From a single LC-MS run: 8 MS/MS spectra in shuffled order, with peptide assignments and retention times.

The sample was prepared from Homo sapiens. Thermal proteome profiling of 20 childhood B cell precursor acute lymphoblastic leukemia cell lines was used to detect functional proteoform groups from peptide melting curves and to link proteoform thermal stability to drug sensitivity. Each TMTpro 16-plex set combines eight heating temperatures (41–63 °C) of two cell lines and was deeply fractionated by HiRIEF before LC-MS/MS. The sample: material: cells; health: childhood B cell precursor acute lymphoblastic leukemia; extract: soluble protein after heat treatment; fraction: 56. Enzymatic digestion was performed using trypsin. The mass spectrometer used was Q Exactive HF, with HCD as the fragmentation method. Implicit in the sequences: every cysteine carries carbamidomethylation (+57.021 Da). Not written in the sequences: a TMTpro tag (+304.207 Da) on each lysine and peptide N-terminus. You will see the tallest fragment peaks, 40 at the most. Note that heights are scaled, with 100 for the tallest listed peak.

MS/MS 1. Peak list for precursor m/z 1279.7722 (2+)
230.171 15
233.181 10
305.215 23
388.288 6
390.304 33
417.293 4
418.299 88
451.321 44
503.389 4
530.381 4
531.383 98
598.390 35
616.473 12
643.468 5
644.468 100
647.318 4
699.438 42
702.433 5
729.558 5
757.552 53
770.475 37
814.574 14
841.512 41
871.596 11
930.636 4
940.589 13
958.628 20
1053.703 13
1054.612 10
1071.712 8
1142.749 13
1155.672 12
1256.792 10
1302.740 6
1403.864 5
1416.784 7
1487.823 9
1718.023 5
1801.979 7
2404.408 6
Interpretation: ILIIGGSIANFTNVAATFK
Assignment confidence: near certain, 99%
What each peak is: 305.215 intact tag; 390.304 a1; 418.299 b1; 451.321 y1; 503.389 a2; 531.383 b2; 598.390 y2; 616.473 a3; 644.468 b3; 699.438 y3; 729.558 a4; 757.552 b4; 770.475 y4; 814.574 b5; 841.512 y5; 871.596 b6; 930.636 a7; 940.589 y6; 958.628 b7; 1053.703 b8-H2O; 1071.712 b8; 1142.749 b9; 1155.672 y8; 1256.792 b10; 1302.740 y9; 1403.864 b11; 1416.784 y10; 1487.823 y11; 1718.023 b14; 1801.979 y15
Retention time: 60.4 min

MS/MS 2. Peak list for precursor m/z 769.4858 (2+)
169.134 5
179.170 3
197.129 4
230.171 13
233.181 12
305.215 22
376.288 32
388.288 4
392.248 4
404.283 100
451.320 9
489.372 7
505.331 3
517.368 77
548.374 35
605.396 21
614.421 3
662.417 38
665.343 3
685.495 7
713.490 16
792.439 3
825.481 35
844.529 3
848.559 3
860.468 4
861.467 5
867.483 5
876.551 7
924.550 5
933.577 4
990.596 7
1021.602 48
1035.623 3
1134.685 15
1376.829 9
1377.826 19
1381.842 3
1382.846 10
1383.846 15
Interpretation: VLPVYGGPK
Assignment confidence: near certain, 99%
What each peak is: 169.134 PV-CO internal; 197.129 PV internal; 305.215 intact tag; 376.288 a1; 404.283 b1; 451.320 y1; 489.372 a2; 517.368 b2; 548.374 y2; 605.396 y3; 614.421 b3; 662.417 y4; 685.495 a4; 713.490 b4; 825.481 y5; 848.559 a5; 876.551 b5; 924.550 y6; 933.577 b6; 990.596 b7; 1021.602 y7; 1134.685 y8
Retention time: 42.8 min

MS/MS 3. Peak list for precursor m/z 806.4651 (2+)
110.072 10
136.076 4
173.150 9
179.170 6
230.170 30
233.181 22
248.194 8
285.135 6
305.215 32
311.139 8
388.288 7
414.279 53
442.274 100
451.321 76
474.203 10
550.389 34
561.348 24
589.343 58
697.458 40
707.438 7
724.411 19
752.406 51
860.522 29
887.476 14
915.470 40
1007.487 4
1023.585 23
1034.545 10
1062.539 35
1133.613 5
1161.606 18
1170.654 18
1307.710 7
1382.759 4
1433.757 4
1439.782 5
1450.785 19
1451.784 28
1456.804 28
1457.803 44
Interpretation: HFYYFVK
Assignment confidence: near certain, 99%
What each peak is: 110.072 immonium H; 136.076 immonium Y; 305.215 intact tag; 311.139 FY internal; 414.279 a1; 442.274 b1; 451.321 y1; 474.203 FYY internal; 550.389 y2; 561.348 a2; 589.343 b2; 697.458 y3; 724.411 a3; 752.406 b3; 860.522 y4; 887.476 a4; 915.470 b4; 1023.585 y5; 1034.545 a5; 1062.539 b5; 1133.613 a6; 1161.606 b6; 1170.654 y6
Retention time: 38.1 min

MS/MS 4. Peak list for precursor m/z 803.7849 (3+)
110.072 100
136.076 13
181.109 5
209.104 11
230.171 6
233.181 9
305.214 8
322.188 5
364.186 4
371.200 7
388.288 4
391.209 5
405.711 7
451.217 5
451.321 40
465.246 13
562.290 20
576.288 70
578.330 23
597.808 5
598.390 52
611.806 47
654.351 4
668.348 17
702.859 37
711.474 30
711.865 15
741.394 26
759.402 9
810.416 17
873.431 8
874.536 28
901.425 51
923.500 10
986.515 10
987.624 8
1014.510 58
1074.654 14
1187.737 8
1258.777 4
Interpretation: CIYCIHALSLYLFK
Assignment confidence: near certain, 99%
What each peak is: 110.072 immonium H; 136.076 immonium Y; 181.109 HA-CO internal; 209.104 HA internal; 305.214 intact tag; 322.188 IHA internal; 364.186 SLY internal; 451.321 y1; 465.246 b1; 576.288 b6^2; 578.330 b2; 598.390 y2; 611.806 b7^2; 668.348 b8^2; 702.859 b9-H2O^2; 711.474 y3; 711.865 b9^2; 741.394 b3; 759.402 b10-H2O^2; 873.431 a4; 874.536 y4; 901.425 b4; 986.515 a5; 987.624 y5; 1014.510 b5; 1074.654 y6; 1187.737 y7; 1258.777 y8
Retention time: 54.9 min

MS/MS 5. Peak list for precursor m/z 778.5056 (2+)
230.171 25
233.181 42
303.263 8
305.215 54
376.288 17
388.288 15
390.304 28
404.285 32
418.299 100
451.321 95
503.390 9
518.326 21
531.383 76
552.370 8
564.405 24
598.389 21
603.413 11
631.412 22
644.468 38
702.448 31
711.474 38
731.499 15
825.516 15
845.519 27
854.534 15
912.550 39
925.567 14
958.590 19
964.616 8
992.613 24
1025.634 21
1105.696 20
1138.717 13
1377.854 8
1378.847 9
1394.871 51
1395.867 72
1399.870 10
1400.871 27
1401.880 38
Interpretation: LIISNFLK
Assignment confidence: near certain, 99%
What each peak is: 305.215 intact tag; 390.304 a1; 418.299 b1; 451.321 y1; 503.390 a2; 531.383 b2; 564.405 y2; 644.468 b3; 711.474 y3; 731.499 b4; 825.516 y4; 912.550 y5; 964.616 a6; 992.613 b6; 1025.634 y6; 1105.696 b7; 1138.717 y7
Retention time: 55.7 min

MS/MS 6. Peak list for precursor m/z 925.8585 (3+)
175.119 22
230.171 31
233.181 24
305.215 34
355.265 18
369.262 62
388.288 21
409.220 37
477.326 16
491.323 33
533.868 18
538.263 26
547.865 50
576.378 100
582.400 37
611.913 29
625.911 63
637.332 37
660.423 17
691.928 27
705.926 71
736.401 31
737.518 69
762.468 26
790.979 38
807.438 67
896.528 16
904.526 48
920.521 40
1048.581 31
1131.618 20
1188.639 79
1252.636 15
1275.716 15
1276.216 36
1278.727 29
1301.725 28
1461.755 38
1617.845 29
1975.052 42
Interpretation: KPFLGVCLGM[+15.9949]QLAVVEFSR
Assignment confidence: near certain, 99%
What each peak is: 175.119 y1; 305.215 intact tag; 369.262 b1^2; 409.220 y3; 491.323 b3^2; 538.263 y4; 547.865 b4^2; 576.378 b5^2; 625.911 b6^2; 637.332 y5; 705.926 b7^2; 736.401 y6; 737.518 b1; 762.468 b8^2; 790.979 b9^2; 807.438 y7; 904.526 parent-CH4SO^3; 920.521 y8; 1048.581 y9; 1131.618 y10-CH4SO; 1188.639 y11-CH4SO; 1252.636 y11; 1301.725 y12-CH4SO; 1461.755 y13-CH4SO; 1617.845 y15-CH4SO; 1975.052 y18-CH4SO
Retention time: 54.0 min

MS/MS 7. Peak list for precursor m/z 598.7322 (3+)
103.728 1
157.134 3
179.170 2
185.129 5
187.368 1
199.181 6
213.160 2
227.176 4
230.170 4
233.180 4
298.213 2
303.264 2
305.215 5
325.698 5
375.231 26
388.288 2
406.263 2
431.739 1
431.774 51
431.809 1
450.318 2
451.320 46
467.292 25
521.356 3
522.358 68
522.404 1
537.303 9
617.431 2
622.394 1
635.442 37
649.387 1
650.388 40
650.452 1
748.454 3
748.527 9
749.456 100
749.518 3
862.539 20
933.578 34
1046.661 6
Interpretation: TMLVLALLLAK
Assignment confidence: near certain, 99%
What each peak is: 157.134 LA-CO internal; 185.129 LA internal; 199.181 LL-CO internal; 213.160 LV internal; 227.176 LL internal; 298.213 LAL internal; 305.215 intact tag; 406.263 b1; 451.320 y1; 522.358 y2; 537.303 b2; 617.431 y3-H2O; 622.394 a3; 635.442 y3; 650.388 b3; 748.527 y4; 749.456 b4; 862.539 b5; 933.578 b6; 1046.661 b7
Retention time: 61.2 min

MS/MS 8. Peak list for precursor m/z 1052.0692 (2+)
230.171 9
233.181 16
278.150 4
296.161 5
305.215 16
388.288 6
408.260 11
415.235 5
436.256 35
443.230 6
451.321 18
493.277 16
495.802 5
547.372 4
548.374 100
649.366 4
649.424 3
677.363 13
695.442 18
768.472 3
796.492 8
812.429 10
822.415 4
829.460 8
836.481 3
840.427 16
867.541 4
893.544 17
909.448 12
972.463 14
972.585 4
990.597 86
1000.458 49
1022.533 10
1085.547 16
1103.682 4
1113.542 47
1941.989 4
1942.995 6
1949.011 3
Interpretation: MGPSYCLPPTFPK
Assignment confidence: near certain, 99%
What each peak is: 278.150 PPT-H2O internal; 296.161 PPT internal; 305.215 intact tag; 408.260 a1; 436.256 b1; 443.230 PPTF internal; 451.321 y1; 493.277 b2; 495.802 y6^2; 548.374 y2; 649.366 a4; 677.363 b4; 695.442 y3; 796.492 y4; 812.429 a5; 822.415 b5-H2O; 840.427 b5; 893.544 y5; 972.463 a6; 972.585 y6-H2O; 990.597 y6; 1000.458 b6; 1085.547 a7; 1103.682 y7; 1113.542 b7
Retention time: 48.9 min